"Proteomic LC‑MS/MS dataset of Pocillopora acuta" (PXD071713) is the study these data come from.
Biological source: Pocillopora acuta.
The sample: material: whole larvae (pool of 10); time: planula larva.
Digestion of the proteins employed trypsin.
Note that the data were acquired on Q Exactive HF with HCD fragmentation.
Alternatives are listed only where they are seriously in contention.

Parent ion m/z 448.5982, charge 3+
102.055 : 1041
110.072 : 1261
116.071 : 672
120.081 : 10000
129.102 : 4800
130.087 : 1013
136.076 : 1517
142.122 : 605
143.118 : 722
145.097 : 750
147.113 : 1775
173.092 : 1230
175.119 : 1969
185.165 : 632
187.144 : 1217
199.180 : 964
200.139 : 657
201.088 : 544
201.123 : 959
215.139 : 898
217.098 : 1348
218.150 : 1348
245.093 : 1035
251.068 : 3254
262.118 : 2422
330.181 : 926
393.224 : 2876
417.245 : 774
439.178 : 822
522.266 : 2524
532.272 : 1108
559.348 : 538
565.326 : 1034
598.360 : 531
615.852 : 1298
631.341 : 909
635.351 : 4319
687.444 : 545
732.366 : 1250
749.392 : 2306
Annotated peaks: 147.11 y1, 218.15 y2, 559.35 y5, 687.44 y6, 565.33 y10^2+, 615.85 y11^2+, 215.14 b2, 393.22 b7^2+, 129.10 y1-H2O, 130.09 y1-NH3, 200.14 y2-H2O, 201.12 y2-NH3, 187.14 a2, 102.06 imm. E
Best hit: LTAEELKDIIAK
Match confidence: high
Modifications: none
Calculated monoisotopic mass: 1342.7708 Da
Error: +1.5 ppm
Matched intensity: 31%
Backbone bonds with an ion: 6 of 11
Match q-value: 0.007
Precursor neutral mass: 1342.773 Da